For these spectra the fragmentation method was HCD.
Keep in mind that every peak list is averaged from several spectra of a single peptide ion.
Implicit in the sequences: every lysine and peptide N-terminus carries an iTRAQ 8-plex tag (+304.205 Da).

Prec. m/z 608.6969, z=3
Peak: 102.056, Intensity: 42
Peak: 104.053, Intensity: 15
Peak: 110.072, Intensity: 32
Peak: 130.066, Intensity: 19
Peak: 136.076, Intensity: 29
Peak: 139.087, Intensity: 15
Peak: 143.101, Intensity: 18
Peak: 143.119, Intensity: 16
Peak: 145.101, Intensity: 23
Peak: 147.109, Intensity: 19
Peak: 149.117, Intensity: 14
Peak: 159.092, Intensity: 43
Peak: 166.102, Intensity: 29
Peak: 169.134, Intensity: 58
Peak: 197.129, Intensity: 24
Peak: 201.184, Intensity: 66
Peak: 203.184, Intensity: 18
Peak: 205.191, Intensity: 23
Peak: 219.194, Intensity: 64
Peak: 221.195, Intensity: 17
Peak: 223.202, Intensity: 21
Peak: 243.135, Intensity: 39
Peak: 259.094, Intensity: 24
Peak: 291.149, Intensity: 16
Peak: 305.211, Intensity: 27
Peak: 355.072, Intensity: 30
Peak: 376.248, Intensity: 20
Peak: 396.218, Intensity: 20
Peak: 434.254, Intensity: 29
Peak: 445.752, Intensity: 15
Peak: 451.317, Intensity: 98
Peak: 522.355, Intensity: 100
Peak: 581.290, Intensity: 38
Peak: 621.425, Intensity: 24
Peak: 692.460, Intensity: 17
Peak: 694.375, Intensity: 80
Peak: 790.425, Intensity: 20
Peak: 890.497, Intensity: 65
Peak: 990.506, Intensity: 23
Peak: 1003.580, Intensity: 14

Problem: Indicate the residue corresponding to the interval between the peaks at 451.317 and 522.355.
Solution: The two peaks differ by 71.038; this matches alanine (A), residue mass 71.037.

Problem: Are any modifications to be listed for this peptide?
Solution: Yes. Present: oxidation on M2.

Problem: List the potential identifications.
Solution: EM[+15.9949]LPVLEAVAK, probability 0.99

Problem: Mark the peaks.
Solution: y1 = 451.317, y2 = 522.355, y3 = 621.425, y4 = 692.460, b1 = 434.254, b2 = 581.290, b3 = 694.375, b5 = 890.497, b6 = 1003.580, imm(E) = 102.056, imm(M) = 104.053, whole tag = 305.211